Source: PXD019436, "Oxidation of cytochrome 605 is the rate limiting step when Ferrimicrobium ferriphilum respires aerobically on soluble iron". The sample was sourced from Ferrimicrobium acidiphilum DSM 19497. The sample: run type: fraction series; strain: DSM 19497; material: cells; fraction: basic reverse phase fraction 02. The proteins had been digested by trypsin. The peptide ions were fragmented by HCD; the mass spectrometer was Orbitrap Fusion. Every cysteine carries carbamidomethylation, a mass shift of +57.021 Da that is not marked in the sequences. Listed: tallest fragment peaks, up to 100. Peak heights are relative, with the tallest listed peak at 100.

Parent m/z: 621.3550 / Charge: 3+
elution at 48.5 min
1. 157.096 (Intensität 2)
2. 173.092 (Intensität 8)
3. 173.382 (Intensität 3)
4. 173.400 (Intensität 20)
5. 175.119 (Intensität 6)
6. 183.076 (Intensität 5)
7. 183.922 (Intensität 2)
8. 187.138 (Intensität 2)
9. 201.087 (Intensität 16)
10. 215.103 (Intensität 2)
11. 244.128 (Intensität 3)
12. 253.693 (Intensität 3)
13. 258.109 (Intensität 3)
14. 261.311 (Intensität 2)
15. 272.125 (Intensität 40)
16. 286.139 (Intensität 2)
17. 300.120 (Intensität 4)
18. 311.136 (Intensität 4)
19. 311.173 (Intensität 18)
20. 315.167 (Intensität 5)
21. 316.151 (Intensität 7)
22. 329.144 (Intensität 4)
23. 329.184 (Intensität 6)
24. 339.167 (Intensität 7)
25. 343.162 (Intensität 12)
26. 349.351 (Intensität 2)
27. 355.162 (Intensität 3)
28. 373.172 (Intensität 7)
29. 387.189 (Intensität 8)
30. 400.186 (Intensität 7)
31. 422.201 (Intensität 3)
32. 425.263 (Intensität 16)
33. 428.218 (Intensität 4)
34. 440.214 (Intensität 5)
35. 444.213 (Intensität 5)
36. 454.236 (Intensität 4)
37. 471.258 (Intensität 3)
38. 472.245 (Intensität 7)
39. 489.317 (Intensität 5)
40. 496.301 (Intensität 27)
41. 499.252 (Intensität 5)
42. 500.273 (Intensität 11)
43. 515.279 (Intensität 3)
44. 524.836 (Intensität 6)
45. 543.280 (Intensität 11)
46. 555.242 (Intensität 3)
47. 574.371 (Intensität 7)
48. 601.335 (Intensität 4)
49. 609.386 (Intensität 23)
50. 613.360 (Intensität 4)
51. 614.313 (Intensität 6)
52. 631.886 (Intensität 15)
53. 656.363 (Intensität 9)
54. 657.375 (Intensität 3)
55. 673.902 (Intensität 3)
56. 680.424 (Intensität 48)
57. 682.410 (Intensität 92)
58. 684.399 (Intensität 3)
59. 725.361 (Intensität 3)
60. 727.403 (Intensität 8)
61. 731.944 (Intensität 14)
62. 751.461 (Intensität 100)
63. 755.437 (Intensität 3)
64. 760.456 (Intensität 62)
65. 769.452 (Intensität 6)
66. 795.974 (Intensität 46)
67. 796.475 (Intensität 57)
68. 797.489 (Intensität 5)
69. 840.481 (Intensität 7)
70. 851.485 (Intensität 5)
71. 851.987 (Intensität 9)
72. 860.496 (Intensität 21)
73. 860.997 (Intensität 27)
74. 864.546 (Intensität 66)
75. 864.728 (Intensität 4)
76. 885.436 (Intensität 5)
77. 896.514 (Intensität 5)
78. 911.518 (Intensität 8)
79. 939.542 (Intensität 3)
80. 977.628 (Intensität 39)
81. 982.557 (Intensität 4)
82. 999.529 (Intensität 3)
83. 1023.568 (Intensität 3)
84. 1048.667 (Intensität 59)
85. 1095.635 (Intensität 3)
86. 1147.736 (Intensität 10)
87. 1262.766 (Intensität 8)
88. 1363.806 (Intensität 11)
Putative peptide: AAEAGVTDVALIAALALHR
Reliability: 0.99
Competing matches: none found
Modifications: none
Molecular formula: C82H140N24O25
Explained intensity: 81%
Backbone bonds with an ion: 16 of 18
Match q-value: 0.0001
Observed mass: 1861.043 Da
Order not shown by the fragments: L17-H18
Interpreted peaks: 157.096 (GV internal) | 173.092 (AE-CO internal) | 175.119 (y1+) | 183.076 (AE-H2O internal) | 201.087 (AE internal) | 215.103 (DV internal) | 244.128 (a3+) | 258.109 (EAG internal) | 272.125 (b3+) | 286.139 (DVA internal) | 315.167 (a4+) | 316.151 (VTD internal) | 329.144 (AEAG internal) | 329.184 (AGVT internal) | 343.162 (b4+) | 373.172 (GVTD internal) | 387.189 (TDVA internal) | 400.186 (b5+) | 425.263 (y3+) | 471.258 (a6+) | 489.317 (y9++) | 496.301 (y4+) | 499.252 (b6+) | 524.836 (y10++) | 574.371 (y11++) | 609.386 (y5+) | 631.886 (y12++) | 673.902 (y13-NH3++) | 680.424 (y6+) | 682.410 (y13++) | 731.944 (y14++) | 751.461 (y7+) | 760.456 (y15++) | 795.974 (y16++) | 796.475 (y16++ isotope) | 851.485 (y17-H2O++) | 851.987 (y17-NH3++) | 860.496 (y17++) | 860.997 (y17++ isotope) | 864.546 (y8+) | 885.436 (b10+) | 977.628 (y9+) | 1048.667 (y10+) | 1147.736 (y11+) | 1262.766 (y12+) | 1363.806 (y13+)